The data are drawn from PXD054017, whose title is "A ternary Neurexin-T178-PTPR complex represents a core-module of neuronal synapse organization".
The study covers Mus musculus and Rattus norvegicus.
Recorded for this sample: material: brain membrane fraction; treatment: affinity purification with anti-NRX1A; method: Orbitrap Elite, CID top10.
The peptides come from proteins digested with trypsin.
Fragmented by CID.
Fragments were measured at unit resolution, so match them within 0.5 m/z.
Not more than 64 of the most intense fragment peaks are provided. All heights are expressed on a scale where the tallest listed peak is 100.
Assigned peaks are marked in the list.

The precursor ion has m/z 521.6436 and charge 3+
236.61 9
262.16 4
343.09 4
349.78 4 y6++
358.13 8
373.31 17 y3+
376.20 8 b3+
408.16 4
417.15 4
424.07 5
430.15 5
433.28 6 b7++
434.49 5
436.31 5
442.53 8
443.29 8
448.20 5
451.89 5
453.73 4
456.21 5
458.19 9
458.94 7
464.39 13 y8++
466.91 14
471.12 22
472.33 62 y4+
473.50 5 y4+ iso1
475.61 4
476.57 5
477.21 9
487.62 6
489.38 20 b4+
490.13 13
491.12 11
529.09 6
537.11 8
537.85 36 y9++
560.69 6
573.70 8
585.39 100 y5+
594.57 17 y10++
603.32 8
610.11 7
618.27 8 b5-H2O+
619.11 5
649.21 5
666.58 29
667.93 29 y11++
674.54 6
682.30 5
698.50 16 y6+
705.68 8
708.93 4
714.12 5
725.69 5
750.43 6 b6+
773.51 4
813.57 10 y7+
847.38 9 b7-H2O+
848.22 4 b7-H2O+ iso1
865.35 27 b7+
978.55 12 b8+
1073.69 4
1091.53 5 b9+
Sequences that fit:
- EVFLFNDLLVILK | secure
Intensity explained: 57%; Stretches of unproven order: E1-V2, I11-K13